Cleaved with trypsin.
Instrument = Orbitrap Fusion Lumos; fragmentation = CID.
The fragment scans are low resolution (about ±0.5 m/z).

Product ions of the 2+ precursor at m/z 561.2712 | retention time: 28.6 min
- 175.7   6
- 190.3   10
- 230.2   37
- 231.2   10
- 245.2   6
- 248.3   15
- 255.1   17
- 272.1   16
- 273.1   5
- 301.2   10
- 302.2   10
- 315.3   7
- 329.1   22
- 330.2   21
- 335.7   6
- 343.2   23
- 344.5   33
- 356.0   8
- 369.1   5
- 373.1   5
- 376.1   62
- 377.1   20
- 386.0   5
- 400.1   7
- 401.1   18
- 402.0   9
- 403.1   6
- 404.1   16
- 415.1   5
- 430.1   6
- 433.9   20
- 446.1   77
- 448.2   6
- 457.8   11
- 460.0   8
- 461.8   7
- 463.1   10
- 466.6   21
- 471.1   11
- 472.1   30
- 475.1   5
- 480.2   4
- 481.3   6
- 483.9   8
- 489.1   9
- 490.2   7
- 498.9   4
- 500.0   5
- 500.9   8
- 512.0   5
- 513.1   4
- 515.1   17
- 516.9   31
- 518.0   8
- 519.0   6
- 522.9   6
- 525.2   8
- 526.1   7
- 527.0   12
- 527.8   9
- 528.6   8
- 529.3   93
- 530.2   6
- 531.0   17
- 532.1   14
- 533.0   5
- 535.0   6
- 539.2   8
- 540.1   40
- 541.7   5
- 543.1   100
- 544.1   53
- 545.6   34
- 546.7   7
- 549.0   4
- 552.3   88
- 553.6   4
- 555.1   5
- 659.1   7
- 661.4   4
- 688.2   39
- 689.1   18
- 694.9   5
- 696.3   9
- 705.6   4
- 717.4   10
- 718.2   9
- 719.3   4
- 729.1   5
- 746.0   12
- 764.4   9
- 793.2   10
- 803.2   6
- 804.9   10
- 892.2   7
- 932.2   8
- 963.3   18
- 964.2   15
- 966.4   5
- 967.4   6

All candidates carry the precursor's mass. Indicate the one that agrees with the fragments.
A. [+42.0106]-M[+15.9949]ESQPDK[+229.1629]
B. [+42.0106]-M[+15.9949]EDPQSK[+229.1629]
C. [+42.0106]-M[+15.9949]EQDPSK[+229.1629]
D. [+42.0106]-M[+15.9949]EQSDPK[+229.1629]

B, peptide [+42.0106]-M[+15.9949]EDPQSK[+229.1629]. b and y ions matched: 7 for A, 13 for B, 9 for C and 7 for D.

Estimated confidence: 95%
Fragment matches:
y4^2+: 344.5
y1: 376.1
y1 13C: 377.1
b3: 433.9
y2: 463.1
y6^2+: 466.6
b4: 531.0
precursor-18^2+: 552.3
b5: 659.1
y4: 688.2
y4 13C: 689.1
b6-17: 729.1
b6: 746.0
y5: 803.2
y6: 932.2